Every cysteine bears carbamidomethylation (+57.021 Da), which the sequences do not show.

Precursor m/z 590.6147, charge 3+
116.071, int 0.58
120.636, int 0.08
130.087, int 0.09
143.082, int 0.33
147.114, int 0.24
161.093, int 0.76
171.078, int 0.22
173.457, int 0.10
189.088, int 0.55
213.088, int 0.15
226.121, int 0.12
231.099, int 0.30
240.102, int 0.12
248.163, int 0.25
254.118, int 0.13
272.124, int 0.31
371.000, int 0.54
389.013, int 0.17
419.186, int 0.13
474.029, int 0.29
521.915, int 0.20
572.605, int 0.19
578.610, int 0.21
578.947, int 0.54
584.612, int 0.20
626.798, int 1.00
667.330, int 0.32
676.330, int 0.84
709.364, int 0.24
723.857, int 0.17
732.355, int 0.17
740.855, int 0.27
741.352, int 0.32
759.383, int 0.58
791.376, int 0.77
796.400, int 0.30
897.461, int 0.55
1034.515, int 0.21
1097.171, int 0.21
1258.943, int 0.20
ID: STTEVAM[Oxidation]HTSTSSSVTK
Estimated confidence: 0.99
Chemical formula: C70H120N20O31S | Intensity explained: 70% | Backbone bonds with an ion: 10 of 16 | Order taken from the database: S1-T2, A6-M7, T11-V15
Ions assigned:
ion	m/z
y12++	626.798
y13++	676.330
y15++	791.376
a2	161.093
y2-NH3++	116.071
y15-CH4SO++	759.383
b2	189.088
y9	897.461
y14++ isotope	741.352
y13-H2O++	667.330
b3-H2O	272.124
internal-TE	231.099
y8	796.400
y14++	740.855
y2	248.163
y1	147.114
y7	709.364
b2-H2O	171.078
y10	1034.515
precursor-H2O+++	584.612
internal-TE-H2O	213.088
y1-NH3	130.087

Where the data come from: Organism of origin: Homo sapiens. Fragmentation used: HCD.